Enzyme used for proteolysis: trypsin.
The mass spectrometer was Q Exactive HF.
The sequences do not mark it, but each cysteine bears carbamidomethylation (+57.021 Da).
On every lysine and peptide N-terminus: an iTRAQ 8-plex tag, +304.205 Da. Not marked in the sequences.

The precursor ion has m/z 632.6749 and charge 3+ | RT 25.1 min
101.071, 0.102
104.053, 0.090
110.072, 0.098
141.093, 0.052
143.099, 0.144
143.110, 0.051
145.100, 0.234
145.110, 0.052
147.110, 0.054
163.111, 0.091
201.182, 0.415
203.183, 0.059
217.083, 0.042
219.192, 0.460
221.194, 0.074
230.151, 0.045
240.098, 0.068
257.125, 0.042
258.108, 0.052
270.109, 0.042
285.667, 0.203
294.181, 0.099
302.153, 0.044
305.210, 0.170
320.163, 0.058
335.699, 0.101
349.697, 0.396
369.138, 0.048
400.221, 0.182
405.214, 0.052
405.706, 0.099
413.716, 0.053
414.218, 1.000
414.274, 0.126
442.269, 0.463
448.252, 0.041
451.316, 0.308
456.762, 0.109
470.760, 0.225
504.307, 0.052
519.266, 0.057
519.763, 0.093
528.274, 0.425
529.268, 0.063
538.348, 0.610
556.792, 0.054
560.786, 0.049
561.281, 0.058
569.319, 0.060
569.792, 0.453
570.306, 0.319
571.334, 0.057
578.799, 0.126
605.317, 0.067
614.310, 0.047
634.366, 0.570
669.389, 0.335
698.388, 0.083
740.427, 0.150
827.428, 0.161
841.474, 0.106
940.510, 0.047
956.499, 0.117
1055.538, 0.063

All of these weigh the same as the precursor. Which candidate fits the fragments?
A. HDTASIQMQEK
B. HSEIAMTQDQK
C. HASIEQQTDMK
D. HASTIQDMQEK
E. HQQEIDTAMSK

Selected: E, HQQEIDTAMSK.

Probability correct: 99%
Annotation:
451.316 y1
538.348 y2
669.389 y3
740.427 y4
841.474 y5
956.499 y6
442.269 b1
285.667 b2 2+
698.388 b3
349.697 b3 2+
827.428 b4
414.218 b4 2+
940.510 b5
470.760 b5 2+
1055.538 b6
528.274 b6 2+
578.799 b7 2+
614.310 b8 2+
405.214 b4-H2O 2+
405.706 b4-NH3 2+
519.266 b6-H2O 2+
519.763 b6-NH3 2+
569.792 b7-H2O 2+
605.317 b8-H2O 2+
414.274 a1
217.083 int DT
240.098 int QE-H2O
257.125 int QQ
258.108 int QE
101.071 immonium Q
104.053 immonium M
110.072 immonium H
305.210 intact tag